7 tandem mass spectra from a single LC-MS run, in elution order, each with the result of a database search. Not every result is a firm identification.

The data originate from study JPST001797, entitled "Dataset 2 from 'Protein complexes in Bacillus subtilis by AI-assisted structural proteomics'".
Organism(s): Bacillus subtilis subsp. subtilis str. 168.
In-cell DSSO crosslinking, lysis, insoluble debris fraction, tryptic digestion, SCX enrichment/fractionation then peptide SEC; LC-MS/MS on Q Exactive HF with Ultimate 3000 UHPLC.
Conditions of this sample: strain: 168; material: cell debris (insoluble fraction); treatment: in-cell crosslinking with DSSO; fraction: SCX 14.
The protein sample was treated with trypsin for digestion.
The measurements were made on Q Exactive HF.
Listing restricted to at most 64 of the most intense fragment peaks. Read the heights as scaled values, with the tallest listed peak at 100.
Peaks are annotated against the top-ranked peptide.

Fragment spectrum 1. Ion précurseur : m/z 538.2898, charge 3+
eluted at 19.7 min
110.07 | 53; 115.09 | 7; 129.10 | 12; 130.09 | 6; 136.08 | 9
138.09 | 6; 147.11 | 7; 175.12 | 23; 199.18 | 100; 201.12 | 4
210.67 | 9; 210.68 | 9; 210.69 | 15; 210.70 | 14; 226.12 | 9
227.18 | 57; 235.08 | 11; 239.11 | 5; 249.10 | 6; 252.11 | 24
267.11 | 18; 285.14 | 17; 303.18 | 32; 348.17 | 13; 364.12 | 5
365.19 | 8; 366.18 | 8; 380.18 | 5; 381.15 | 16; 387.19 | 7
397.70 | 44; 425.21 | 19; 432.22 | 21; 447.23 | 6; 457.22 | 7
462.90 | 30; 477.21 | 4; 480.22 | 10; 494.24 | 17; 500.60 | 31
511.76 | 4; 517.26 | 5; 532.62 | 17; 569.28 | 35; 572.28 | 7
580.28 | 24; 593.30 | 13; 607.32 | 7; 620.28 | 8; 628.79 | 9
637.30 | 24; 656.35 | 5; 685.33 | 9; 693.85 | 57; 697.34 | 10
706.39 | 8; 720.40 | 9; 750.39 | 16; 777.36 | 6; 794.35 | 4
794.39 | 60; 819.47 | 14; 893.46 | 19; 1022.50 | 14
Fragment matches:
H immonium	110.07
y1	175.12
a2	199.18
internal PQ	226.12
b2	227.18
internal HE-28	239.11
internal HE-18	249.10
internal NH	252.11
internal HE	267.11
y4(2+)	285.14
y2	303.18
internal HEV-18	348.17
internal INH	365.19
internal HEV	366.18
internal NHE	381.15
y6(2+)	397.70
y10(3+)	425.21
y3	432.22
y7(2+)	447.23
y11(3+)	462.90
internal NHEV	480.22
internal INHE	494.24
y12(3+)	500.60
y8(2+)	511.76
prec-17(3+)	532.62
y4	569.28
y9(2+)	580.28
internal PQHEQ	620.28
y10-17(2+)	628.79
y10(2+)	637.30
y11-17(2+)	685.33
y11(2+)	693.85
y5	697.34
b6	720.40
y12(2+)	750.39
y6-17	777.36
y6	794.39
b7	819.47
y7	893.46
y8	1022.50
Peptide: ILINHEVPQHEQR [secure, 99%]
Mods: none | Explained intensity: 83% | Precursor neutral mass: 1611.848 Da | Residues the ladder does not order: none

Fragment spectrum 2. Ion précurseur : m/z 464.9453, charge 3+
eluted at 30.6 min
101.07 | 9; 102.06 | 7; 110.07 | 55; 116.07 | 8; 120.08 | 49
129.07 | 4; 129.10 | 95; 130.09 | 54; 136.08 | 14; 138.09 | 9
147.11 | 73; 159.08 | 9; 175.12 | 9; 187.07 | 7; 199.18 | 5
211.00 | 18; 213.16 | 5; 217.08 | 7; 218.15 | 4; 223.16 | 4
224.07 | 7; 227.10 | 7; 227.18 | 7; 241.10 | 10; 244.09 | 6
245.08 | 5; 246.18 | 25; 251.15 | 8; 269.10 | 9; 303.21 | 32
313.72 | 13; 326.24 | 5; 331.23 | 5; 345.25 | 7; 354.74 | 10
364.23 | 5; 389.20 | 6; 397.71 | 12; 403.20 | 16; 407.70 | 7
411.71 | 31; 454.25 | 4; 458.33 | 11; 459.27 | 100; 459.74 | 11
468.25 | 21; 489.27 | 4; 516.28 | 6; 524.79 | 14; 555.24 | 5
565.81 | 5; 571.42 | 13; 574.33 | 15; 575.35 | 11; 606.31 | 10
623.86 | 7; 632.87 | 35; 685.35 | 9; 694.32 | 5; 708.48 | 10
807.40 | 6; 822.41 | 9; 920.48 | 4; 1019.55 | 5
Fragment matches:
Q immonium	101.07
E immonium	102.06
H immonium	110.07
y1-18	129.10
y1-17	130.09
y1	147.11
internal DA-28	159.08
internal DA	187.07
internal II-28	199.18
internal IV	213.16
internal LH-28	223.16
b2-17	227.10
internal II	227.18
y2	246.18
internal LH	251.15
internal IIV	326.24
y3	345.25
y6(2+)	354.74
internal LHI	364.23
b7-17(2+)	403.20
b7(2+)	411.71
y4	458.33
prec-17(3+)	459.27
b8-17(2+)	459.74
b8(2+)	468.25
b9-17(2+)	516.28
b9(2+)	524.79
b5-17	555.24
b10-17(2+)	565.81
y5	571.42
b10(2+)	574.33
y10(2+)	575.35
b11(2+)	623.86
y11(2+)	632.87
b6	685.35
y6	708.48
b7	822.41
Peptide: KDAEQLHIIVVK [secure, 99%]
Mods: none | Explained intensity: 73% | Precursor neutral mass: 1391.814 Da | Residues the ladder does not order: A3-L6

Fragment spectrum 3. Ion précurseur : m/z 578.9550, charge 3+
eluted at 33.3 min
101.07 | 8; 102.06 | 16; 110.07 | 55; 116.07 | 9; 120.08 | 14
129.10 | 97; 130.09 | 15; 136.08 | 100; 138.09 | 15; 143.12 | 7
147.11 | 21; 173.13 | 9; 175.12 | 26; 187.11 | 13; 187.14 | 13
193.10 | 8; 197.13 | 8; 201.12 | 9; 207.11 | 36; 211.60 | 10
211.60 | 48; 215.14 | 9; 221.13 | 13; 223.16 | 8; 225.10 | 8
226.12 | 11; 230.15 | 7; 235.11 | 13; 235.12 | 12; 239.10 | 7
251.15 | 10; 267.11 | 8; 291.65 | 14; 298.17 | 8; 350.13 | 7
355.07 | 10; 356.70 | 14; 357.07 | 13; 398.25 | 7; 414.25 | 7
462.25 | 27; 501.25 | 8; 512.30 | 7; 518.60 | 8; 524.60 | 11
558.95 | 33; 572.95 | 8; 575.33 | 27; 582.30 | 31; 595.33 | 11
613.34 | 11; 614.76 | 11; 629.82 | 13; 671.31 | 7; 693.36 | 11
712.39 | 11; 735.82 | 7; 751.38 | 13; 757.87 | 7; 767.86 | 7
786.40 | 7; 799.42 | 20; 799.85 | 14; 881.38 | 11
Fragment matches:
E immonium	102.06
H immonium	110.07
Y immonium	136.08
y1	175.12
a2	207.11
b2	235.11
b3	350.13
y5(2+)	356.70
y3	462.25
y13(3+)	524.60
prec-18(3+)	572.95
y4	575.33
y11(2+)	693.36
y5	712.39
y13(2+)	786.40
y6	799.42
Peptide: YADKTEEVSHLIC[+71.0371]R [probable, 90%]
Precursor neutral mass: 1733.843 Da

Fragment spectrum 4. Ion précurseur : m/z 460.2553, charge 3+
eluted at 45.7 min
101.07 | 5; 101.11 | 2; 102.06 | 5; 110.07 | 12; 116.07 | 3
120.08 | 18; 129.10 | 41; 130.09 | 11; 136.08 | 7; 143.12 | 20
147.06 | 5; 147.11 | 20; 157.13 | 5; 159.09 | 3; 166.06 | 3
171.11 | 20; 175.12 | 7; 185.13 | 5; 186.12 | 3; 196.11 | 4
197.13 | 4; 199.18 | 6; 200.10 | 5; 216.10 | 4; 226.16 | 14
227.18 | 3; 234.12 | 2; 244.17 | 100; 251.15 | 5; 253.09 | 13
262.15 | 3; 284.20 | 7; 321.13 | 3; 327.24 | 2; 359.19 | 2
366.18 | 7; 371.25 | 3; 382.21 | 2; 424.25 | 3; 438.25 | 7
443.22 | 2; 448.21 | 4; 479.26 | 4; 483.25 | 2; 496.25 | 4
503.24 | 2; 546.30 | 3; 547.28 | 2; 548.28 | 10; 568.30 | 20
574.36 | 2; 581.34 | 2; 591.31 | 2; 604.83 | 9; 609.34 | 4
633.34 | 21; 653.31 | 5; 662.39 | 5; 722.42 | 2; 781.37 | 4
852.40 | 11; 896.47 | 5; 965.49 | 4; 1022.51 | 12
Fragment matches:
Q immonium	101.07
K immonium	101.11
H immonium	110.07
y1-18	129.10
y1-17	130.09
a2	143.12
y1	147.11
internal LA-28	157.13
b2	171.11
internal LA	185.13
internal LL-28	199.18
internal AQ	200.10
y2-18	226.16
internal LL	227.18
y2	244.17
internal LH	251.15
internal HD	253.09
b3	284.20
y3	359.19
internal LHD	366.18
internal LLHD	479.26
y4	496.25
y9(2+)	548.28
b10(2+)	568.30
y10(2+)	604.83
y5	609.34
y11(2+)	633.34
y6	722.42
y7	896.47
Peptide: LGLAQC[+71.0371]LLHDPK [probable, 90%]
Precursor neutral mass: 1377.744 Da

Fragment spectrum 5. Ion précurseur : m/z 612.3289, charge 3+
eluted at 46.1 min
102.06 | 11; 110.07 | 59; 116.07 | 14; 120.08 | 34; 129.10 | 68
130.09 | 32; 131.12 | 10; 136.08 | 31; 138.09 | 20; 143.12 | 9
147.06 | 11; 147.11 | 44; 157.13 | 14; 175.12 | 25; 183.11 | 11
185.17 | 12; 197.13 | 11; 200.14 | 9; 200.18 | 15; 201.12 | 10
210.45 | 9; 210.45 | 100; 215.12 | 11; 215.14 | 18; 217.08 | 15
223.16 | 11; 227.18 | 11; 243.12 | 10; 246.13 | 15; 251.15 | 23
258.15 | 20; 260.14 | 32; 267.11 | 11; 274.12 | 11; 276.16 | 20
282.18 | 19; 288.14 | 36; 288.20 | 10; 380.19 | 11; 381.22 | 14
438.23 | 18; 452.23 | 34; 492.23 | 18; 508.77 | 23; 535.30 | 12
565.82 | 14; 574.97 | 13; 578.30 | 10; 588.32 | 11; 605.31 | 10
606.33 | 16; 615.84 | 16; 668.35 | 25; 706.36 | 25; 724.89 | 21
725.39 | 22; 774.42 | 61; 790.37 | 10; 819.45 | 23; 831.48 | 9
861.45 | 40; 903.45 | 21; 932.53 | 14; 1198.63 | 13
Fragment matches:
E immonium	102.06
H immonium	110.07
y1-18	129.10
y1-17	130.09
y1	147.11
internal LS-18	183.11
internal LT-18	197.13
internal LS	201.12
internal LT	215.14
internal SE	217.08
internal LH-28	223.16
internal LL	227.18
internal C[+71.0371]V-28	246.13
internal LH	251.15
y2-18	258.15
a2	260.14
internal HE	267.11
internal C[+71.0371]V	274.12
y2	276.16
b2	288.14
internal LHE	380.19
b7(2+)	452.23
y4	492.23
b8(2+)	508.77
y9(2+)	535.30
y5	605.31
prec-18(3+)	606.33
b10(2+)	615.84
y11(2+)	668.35
y6	706.36
y12(2+)	724.89
y12(2+)+i	725.39
y13(2+)	774.42
y7	819.45
y14(2+)	861.45
b7	903.45
y8	932.53
y10	1198.63
Peptide: LC[+71.0371]VLHEHLLTLSEEK [probable, 90%]
Precursor neutral mass: 1833.965 Da

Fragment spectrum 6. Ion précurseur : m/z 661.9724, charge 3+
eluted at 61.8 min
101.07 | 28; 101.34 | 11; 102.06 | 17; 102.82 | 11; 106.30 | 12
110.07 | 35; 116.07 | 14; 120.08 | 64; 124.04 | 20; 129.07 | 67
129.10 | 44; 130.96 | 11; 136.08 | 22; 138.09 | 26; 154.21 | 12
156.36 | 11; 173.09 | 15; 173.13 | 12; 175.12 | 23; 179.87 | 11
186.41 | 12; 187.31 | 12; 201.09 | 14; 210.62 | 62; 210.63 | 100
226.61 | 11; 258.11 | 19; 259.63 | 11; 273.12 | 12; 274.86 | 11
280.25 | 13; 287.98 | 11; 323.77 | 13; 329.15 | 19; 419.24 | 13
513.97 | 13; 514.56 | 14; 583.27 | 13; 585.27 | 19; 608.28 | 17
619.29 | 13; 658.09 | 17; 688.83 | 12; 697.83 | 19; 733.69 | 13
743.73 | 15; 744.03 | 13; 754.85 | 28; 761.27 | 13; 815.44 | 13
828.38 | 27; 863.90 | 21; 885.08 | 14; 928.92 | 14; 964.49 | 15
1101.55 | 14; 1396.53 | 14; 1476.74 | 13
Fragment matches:
a2	101.07
E immonium	102.06
H immonium	110.07
F immonium	120.08
b2	129.07
y1	175.12
b3	258.11
internal NSA	273.12
b4	329.15
y3	419.24
y9(2+)	583.27
y16(3+)	619.29
y12-18(2+)	688.83
y12(2+)	697.83
y13(2+)	754.85
y14(2+)	828.38
y15(2+)	863.90
y8-64	964.49
y9-64	1101.55
Peptide: GAEAFNSAAHFM[Oxidation]DSLPFR [probable, 90%]
Mods: oxidation on M12 | Explained intensity: 40% | Precursor neutral mass: 1982.895 Da | Residues the ladder does not order: G1-A2, S7-A9, H10-L15, P16-F17

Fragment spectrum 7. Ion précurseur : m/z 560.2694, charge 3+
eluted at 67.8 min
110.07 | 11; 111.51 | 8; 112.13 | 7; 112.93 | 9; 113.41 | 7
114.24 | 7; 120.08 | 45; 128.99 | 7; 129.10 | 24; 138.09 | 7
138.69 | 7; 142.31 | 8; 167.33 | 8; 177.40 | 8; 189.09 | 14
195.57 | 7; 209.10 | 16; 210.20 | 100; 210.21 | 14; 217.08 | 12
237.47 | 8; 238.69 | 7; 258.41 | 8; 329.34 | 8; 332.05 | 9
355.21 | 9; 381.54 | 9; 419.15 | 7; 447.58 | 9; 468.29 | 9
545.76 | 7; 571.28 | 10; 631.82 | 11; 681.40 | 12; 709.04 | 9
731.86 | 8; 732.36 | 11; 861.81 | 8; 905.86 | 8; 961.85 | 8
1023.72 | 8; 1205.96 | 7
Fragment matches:
H immonium	110.07
F immonium	120.08
y1-18	129.10
a2	189.09
b2	217.08
y3	355.21
y4	468.29
y6	681.40
y12(2+)	731.86
y12(2+)+i	732.36
Peptide: DTFM[Oxidation]NEMLNVIHAK [uncertain, 50%] / DTFMNEM[Oxidation]LNVIHAK [uncertain, 40%]
Localization is not certain.
Precursor neutral mass: 1677.786 Da